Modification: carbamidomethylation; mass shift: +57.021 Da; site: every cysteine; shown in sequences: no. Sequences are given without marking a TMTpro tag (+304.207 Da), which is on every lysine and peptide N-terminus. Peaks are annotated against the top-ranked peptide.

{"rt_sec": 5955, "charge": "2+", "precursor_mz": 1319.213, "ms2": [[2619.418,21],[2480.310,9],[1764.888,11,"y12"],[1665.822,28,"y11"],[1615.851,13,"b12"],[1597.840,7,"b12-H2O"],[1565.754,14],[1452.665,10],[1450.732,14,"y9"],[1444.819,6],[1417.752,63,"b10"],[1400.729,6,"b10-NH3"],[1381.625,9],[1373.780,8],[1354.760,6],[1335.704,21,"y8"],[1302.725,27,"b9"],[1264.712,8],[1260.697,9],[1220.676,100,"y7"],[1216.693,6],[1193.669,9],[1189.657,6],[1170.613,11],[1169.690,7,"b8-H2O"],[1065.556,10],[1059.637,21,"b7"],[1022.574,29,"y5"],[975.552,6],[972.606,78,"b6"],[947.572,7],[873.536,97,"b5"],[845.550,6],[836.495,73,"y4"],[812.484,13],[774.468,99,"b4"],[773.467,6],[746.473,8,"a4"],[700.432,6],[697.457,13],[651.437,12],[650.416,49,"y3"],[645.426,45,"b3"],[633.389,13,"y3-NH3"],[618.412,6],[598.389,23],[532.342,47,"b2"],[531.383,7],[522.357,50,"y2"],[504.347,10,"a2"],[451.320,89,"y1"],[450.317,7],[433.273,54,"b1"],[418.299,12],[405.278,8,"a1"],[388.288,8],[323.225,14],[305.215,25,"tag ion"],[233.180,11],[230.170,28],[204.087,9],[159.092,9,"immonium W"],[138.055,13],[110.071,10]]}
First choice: QVLEVVSQDDPTWWQAK
How sure: very strong, 99%
Modified residues: only the fixed ones
Apparently also in the isolation window: LISLTDENALAGNEELTVK, 2+, precursor 1319.74. Ions: b2 531.383, b3 618.412, y3 651.437, b6 947.572, y8 1193.669, y9 1264.712

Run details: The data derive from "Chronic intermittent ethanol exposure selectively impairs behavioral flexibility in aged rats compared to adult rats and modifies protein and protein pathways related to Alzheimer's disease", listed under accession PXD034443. Taxon: Rattus norvegicus. The sample: material: hippocampus; time: young adult (8 weeks old at start); tmt mix: ethanol gavage and water gavage rats; fraction: 2. Proteolysis: trypsin. For these measurements the instrument was Q Exactive HF.